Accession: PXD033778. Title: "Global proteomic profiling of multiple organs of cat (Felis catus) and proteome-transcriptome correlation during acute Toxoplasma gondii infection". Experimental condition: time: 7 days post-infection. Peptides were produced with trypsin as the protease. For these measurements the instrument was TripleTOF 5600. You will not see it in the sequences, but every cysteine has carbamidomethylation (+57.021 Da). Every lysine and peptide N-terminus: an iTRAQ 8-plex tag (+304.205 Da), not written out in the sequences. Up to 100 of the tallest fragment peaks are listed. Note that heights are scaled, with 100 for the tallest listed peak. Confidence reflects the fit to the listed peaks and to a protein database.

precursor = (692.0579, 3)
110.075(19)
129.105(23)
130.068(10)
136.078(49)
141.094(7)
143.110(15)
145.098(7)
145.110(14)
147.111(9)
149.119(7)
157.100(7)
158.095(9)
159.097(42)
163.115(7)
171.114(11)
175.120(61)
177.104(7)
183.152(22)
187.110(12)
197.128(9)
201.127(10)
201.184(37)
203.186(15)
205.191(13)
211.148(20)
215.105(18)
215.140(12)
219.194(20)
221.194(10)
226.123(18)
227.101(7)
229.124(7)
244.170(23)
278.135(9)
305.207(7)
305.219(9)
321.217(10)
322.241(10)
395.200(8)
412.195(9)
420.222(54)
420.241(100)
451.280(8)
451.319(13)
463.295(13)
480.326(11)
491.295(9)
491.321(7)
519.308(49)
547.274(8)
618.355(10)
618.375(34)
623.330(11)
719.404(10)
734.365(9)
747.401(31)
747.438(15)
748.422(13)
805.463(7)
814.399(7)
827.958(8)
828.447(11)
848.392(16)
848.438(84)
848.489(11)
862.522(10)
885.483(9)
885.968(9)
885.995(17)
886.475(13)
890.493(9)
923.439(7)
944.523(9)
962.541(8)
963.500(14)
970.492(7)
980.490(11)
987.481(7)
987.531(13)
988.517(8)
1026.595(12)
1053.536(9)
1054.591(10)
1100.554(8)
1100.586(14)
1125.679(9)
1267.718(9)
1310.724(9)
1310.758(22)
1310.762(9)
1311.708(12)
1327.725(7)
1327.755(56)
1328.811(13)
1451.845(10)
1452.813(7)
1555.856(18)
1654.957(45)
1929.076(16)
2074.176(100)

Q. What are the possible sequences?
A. DVVEPLLRPQWYVR
Confidence: 0.99

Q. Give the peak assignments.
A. imm Y (136.078) | y1-NH3 (158.095) | y1 (175.120) | int PQW (412.195) | y3-NH3 (420.222) | b1 (420.241) | int PLLR (480.326) | a2 (491.321) | b2 (519.308) | b3 (618.375) | y4 (623.330) | y5-NH3 (734.365) | y6 (848.438) | y7-NH3 (987.531) | y8-NH3 (1100.586) | y10-NH3 (1310.724) | y10 (1327.755) | b10 (1451.845) | y12 (1555.856) | y13 (1654.957) | parent (2074.176)

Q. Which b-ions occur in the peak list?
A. b1, b2, b3 and b10.

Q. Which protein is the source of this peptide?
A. Valine--tRNA ligase (VARS1, A0ABI7Y7N7), residues 669 to 682.